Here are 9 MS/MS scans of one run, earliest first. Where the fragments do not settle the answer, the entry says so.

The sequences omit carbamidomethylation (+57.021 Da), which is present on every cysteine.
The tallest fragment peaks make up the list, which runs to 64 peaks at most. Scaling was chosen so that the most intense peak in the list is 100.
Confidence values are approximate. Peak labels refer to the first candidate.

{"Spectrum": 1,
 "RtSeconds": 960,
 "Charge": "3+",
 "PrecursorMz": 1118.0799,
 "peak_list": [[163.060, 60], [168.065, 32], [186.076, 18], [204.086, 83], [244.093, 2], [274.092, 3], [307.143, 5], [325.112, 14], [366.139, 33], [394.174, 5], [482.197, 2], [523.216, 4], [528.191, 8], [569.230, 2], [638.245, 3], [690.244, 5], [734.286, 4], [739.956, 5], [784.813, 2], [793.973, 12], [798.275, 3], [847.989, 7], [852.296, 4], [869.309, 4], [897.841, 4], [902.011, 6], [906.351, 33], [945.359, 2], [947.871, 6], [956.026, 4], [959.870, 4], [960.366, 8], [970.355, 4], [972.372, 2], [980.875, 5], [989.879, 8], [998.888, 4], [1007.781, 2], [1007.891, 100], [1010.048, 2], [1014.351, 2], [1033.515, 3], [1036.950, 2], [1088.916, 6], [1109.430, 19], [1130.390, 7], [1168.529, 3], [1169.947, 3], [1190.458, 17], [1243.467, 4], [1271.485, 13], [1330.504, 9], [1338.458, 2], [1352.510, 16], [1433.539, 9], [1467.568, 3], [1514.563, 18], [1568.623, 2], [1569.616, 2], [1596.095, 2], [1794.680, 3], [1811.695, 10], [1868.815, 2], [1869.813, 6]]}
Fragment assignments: 307.143 -> y2, 394.174 -> y3, 523.216 -> y4, 638.245 -> y5, 798.275 -> y6, 869.309 -> y7, 970.355 -> y8, 1130.390 -> y9, 1243.467 -> y10, 1330.504 -> y11, 1467.568 -> y12, 734.286 -> y12++, 1568.623 -> y13, 784.813 -> y13++, 244.093 -> b2, 482.197 -> b4, 569.230 -> b5, 852.296 -> y7-NH3, 1271.485 -> b11-H2O, 168.065 -> HexNAc-2H2O, 186.076 -> HexNAc-H2O, 204.086 -> HexNAc, 366.139 -> HexHexNAc, 528.191 -> Hex2HexNAc, 739.956 -> Y2+++, 793.973 -> Y3+++, 847.989 -> Y4+++, 902.011 -> Y5+++, 906.351 -> Y0++, 1007.891 -> Y1++, 1109.430 -> Y2++, 1190.458 -> Y3++, 1352.510 -> Y5++, 1811.695 -> Y0, 1569.616 -> y13 isotope
Rank 1: N(HexNAc2Hex7)ETHSICTACDESCK
Confidence: fairly high

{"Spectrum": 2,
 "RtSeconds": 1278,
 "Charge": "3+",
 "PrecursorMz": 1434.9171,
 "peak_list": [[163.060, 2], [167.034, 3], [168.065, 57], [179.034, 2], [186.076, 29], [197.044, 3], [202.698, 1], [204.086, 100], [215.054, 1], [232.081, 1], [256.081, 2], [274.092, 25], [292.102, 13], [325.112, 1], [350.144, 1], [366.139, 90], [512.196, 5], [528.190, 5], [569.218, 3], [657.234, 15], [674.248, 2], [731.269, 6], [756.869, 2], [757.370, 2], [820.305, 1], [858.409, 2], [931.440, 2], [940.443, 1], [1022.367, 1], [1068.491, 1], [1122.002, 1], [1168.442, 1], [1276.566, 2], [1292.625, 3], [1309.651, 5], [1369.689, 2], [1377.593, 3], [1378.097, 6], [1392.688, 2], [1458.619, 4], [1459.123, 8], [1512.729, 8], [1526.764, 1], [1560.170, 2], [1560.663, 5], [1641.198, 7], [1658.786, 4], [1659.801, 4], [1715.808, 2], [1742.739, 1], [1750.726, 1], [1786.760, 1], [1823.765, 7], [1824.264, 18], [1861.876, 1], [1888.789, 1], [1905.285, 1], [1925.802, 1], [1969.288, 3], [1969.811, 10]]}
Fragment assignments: none made
Rank 1: none found

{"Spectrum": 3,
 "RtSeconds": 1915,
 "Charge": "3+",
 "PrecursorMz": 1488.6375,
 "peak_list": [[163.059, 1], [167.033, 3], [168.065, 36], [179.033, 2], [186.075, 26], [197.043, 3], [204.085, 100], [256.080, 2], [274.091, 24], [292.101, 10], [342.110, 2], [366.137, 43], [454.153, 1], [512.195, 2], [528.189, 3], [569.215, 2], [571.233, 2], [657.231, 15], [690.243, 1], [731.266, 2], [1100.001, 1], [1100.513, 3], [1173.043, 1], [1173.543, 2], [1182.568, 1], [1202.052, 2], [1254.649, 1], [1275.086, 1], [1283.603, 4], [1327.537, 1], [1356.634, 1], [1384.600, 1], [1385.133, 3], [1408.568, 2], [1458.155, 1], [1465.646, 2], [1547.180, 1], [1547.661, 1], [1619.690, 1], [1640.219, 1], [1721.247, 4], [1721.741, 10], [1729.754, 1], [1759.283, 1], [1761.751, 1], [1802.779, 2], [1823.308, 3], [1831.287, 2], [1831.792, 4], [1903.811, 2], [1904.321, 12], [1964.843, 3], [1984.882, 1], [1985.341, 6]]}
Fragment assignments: none made
Rank 1: unassigned

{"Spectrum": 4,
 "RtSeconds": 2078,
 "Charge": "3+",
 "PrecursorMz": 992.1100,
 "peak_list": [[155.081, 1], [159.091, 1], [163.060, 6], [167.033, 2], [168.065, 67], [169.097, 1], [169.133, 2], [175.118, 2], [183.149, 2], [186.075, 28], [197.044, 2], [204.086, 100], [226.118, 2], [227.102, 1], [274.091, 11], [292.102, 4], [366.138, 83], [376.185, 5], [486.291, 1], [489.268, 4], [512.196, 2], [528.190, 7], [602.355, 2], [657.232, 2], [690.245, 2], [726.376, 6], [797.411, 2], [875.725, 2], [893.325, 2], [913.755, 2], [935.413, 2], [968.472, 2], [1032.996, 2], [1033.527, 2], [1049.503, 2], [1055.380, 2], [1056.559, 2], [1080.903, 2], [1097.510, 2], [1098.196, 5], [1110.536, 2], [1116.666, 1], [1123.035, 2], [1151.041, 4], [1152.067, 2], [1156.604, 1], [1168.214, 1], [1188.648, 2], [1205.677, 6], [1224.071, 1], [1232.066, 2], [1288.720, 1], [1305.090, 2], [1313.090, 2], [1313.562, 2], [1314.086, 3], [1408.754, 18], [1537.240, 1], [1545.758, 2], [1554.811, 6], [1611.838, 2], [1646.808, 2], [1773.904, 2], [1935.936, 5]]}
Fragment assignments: 376.185 -> b3, 489.268 -> b4, 602.355 -> b5, 168.065 -> HexNAc-2H2O, 186.075 -> HexNAc-H2O, 204.086 -> HexNAc, 366.138 -> HexHexNAc, 512.196 -> HexHexNAcFuc, 528.190 -> Hex2HexNAc, 968.472 -> Y4++, 1049.503 -> Y5++, 1205.677 -> Y0, 1408.754 -> Y1, 1554.811 -> Y1+Fuc, 1611.838 -> Y2, 1773.904 -> Y3, 1935.936 -> Y4
Rank 1: LDFIILNETK plus an N-glycan near 1769 Da; its composition is open
Confidence: fairly high

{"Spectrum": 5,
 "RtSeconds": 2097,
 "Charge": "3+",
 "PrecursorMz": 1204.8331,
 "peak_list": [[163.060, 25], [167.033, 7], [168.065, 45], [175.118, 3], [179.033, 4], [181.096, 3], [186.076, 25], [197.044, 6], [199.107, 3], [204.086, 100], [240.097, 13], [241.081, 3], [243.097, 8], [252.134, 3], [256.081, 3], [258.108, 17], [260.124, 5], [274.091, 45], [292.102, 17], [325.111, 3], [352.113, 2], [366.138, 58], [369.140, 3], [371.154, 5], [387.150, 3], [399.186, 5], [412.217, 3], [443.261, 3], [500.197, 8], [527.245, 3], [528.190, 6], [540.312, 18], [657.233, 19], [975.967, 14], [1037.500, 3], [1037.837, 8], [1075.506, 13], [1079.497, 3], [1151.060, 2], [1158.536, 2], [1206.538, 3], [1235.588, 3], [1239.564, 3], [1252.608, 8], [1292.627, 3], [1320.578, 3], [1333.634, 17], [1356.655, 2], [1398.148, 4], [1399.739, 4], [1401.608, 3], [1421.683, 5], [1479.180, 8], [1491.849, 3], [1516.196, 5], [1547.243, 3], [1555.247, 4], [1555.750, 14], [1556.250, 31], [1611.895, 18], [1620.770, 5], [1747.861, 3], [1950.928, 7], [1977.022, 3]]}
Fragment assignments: none made
Rank 1: none found

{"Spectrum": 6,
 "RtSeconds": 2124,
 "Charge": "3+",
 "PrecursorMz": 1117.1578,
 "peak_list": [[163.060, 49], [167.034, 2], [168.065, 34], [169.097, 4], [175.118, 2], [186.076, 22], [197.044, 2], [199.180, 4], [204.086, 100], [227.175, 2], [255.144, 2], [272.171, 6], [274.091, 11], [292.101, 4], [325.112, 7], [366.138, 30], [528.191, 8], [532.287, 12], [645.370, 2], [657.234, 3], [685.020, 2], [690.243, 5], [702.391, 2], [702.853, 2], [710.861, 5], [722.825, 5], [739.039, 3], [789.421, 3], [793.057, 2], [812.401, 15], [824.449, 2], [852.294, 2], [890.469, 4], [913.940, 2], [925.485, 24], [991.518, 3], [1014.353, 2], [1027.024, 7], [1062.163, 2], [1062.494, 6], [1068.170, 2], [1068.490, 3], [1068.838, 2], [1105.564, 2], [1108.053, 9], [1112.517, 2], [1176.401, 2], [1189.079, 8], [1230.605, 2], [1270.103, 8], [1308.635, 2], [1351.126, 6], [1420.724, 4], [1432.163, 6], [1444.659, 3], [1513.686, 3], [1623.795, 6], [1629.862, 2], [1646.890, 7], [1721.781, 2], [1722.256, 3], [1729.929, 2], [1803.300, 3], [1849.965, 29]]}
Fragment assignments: 175.118 -> y1, 272.171 -> y2, 532.287 -> y4, 645.370 -> y5, 702.391 -> y6, 789.421 -> y7, 890.469 -> y8, 991.518 -> y9, 1105.564 -> y10, 1420.724 -> y13, 710.861 -> y13++, 227.175 -> b2, 255.144 -> y2-NH3, 199.180 -> a2, 168.065 -> HexNAc-2H2O, 186.076 -> HexNAc-H2O, 204.086 -> HexNAc, 366.138 -> HexHexNAc, 528.191 -> Hex2HexNAc, 685.020 -> Y2+++, 739.039 -> Y3+++, 793.057 -> Y4+++, 925.485 -> Y1++, 1027.024 -> Y2++, 1108.053 -> Y3++, 1189.079 -> Y4++, 1270.103 -> Y5++, 1646.890 -> Y0, 1849.965 -> Y1, 169.097 -> internal-PA
Rank 1: LLPAFNTTSGLPYPR with an N-glycan of about 1703 Da, composition not settled
Confidence: fairly high

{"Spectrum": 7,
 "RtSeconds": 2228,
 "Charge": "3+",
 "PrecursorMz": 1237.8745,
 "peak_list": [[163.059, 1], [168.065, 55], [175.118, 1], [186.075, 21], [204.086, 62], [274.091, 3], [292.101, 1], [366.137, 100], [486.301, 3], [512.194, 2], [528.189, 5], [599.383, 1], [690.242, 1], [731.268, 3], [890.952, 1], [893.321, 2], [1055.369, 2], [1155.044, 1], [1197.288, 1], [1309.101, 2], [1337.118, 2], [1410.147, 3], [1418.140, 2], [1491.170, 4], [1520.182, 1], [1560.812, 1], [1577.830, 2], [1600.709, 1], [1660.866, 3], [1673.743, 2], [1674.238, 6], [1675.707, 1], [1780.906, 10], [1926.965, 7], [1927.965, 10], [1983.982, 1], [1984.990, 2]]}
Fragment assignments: none made
Rank 1: unassigned

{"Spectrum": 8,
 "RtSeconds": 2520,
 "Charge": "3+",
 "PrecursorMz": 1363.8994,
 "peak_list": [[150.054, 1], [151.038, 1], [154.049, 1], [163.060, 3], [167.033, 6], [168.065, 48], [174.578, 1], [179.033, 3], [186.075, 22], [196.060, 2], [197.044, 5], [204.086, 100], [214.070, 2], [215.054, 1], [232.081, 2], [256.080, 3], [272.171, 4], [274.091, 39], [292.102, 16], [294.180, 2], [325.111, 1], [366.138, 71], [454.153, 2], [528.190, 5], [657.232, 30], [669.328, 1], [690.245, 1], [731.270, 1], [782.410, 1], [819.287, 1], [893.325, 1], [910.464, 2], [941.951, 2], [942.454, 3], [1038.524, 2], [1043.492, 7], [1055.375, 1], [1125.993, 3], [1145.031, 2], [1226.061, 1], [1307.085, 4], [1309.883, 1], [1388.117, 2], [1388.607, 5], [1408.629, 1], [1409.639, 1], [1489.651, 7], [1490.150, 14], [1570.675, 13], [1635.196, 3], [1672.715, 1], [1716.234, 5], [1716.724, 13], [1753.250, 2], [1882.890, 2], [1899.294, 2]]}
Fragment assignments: 294.180 -> y2, 669.328 -> y5, 782.410 -> y6, 910.464 -> y7, 1038.524 -> y8, 168.065 -> HexNAc-2H2O, 186.075 -> HexNAc-H2O, 204.086 -> HexNAc, 274.091 -> NeuAc-H2O, 292.102 -> NeuAc, 366.138 -> HexHexNAc, 528.190 -> Hex2HexNAc, 657.232 -> HexHexNAcNeuAc, 941.951 -> Y0++, 1043.492 -> Y1++, 1145.031 -> Y2++, 1226.061 -> Y3++, 1307.085 -> Y4++, 1388.117 -> Y5++, 1882.890 -> Y0, 942.454 -> Y0++ isotope, 1388.607 -> Y5++ isotope
Rank 1: LGACN(HexNAc4Hex5NeuAc2)DTLQQLM(ox)EVFK as its M+2 isotope
Confidence: fairly high

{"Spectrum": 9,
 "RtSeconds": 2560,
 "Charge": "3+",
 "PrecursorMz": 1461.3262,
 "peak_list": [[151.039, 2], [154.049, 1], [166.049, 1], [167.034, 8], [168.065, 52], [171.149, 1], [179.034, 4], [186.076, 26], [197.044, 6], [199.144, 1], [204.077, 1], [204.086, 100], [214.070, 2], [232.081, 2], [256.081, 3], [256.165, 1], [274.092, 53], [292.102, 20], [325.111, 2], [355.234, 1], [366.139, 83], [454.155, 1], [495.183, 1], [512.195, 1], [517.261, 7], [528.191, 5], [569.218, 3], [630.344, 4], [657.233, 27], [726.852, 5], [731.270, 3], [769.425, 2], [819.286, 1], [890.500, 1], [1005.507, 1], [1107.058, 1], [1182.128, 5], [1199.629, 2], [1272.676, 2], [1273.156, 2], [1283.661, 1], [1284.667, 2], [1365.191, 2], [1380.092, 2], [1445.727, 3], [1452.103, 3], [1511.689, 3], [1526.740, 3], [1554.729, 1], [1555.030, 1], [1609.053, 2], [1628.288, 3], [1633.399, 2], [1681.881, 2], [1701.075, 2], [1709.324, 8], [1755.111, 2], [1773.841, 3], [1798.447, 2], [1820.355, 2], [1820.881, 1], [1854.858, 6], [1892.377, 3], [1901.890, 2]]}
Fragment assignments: 517.261 -> y5, 630.344 -> y6, 890.500 -> y8, 199.144 -> b2, 256.165 -> b3, 355.234 -> b4, 171.149 -> a2, 168.065 -> HexNAc-2H2O, 186.076 -> HexNAc-H2O, 204.086 -> HexNAc, 274.092 -> NeuAc-H2O, 292.102 -> NeuAc, 366.139 -> HexHexNAc, 512.195 -> HexHexNAcFuc, 528.191 -> Hex2HexNAc, 657.233 -> HexHexNAcNeuAc, 1182.128 -> Y1++, 1283.661 -> Y2++, 1445.727 -> Y4++, 1526.740 -> Y5++
Rank 1: VVGVPYQGN(HexNAc4Hex6Fuc1NeuAc1)ATALFILPSEGK
Confidence: fairly high

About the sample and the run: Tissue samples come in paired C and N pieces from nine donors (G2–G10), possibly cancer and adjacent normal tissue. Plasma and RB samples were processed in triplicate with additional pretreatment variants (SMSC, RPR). The sample was digested using trypsin. Ions fragmented via HCD.